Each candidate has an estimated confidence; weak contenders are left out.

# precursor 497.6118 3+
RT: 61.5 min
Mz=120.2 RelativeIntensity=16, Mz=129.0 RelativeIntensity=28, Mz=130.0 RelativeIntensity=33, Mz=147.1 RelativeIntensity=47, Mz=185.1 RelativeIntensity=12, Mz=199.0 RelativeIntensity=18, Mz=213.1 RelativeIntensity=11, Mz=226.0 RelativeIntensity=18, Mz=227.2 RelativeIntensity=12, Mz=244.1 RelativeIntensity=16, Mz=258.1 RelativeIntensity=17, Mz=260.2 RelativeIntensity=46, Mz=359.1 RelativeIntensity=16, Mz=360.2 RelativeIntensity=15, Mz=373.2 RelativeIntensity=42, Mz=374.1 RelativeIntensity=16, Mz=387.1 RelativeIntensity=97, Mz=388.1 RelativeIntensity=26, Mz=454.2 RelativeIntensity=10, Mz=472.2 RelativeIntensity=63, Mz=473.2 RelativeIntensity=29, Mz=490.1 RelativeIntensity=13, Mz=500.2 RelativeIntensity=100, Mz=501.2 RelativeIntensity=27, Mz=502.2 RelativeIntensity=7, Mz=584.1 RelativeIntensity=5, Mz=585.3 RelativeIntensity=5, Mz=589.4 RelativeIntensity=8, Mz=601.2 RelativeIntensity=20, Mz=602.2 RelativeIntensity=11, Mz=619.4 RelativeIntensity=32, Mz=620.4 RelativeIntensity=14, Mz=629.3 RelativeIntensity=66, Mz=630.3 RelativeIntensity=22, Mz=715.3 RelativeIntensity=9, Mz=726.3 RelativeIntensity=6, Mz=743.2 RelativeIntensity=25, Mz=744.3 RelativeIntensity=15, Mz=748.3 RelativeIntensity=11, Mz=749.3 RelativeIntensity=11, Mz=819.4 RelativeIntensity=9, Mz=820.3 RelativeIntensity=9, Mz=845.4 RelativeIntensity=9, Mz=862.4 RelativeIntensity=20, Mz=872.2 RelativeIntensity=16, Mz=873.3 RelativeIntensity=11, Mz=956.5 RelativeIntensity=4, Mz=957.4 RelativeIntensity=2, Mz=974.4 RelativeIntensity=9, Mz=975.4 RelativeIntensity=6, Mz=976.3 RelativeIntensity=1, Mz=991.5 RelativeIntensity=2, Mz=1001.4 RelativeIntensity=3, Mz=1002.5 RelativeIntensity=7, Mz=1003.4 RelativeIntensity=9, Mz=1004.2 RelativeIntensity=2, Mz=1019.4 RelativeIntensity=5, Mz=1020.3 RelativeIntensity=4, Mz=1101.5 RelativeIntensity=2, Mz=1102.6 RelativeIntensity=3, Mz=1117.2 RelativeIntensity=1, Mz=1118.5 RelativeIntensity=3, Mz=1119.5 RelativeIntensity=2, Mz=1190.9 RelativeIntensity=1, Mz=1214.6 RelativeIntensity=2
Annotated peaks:
m/z 147.1: y1 +K
m/z 260.2: y2 +L
m/z 373.2: y3 +L
m/z 472.2: y4 +V
m/z 619.4: y5 +F
m/z 748.3: y6 +E
m/z 862.4: y7 +N
m/z 991.5: y8 +E
m/z 258.1: b2 +RT
m/z 387.1: b3 +E
m/z 500.2: b4 +L
m/z 629.3: b5 +E
m/z 743.2: b6 +N
m/z 872.2: b7 +E
m/z 1019.4: b8 +F
m/z 1118.5: b9 +V
m/z 454.2: y4-H2O
m/z 845.4: y7-NH3
m/z 726.3: b6-NH3
m/z 1001.4: b8-H2O
m/z 359.1: a3
m/z 601.2: a5
m/z 129.0: a1 or y1-H2O
m/z 130.0: b2++ or y1-NH3
m/z 388.1: b3 isotope
m/z 501.2: b4 isotope
m/z 620.4: y5 isotope
m/z 630.3: b5 isotope
m/z 744.3: b6 isotope
m/z 873.3: b7 isotope
m/z 1119.5: b9 isotope
Best match: RTELENEFVLLK
Match probability: 99%
PTMs: none
Molecular formula: C67H111N17O21
Calculated monoisotopic mass: 1489.8140 Da
Mass error: -0.3 ppm
Matched intensity: 73%
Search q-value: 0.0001
Measured neutral mass: 1489.814 Da
Order not shown by the fragments: R1-T2

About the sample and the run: The sample is from Xenopus laevis. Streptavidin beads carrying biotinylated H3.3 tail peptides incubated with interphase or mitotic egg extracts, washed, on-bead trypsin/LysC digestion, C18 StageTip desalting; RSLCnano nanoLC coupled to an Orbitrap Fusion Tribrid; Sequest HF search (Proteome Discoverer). Sample details: material: egg extract; extract: biotinylated H3.3 N-terminal tail peptide pull-down, streptavidin beads. Enzyme: trypsin. Which fragmentation method? HCD. The fragment scans are low resolution (about ±0.5 m/z).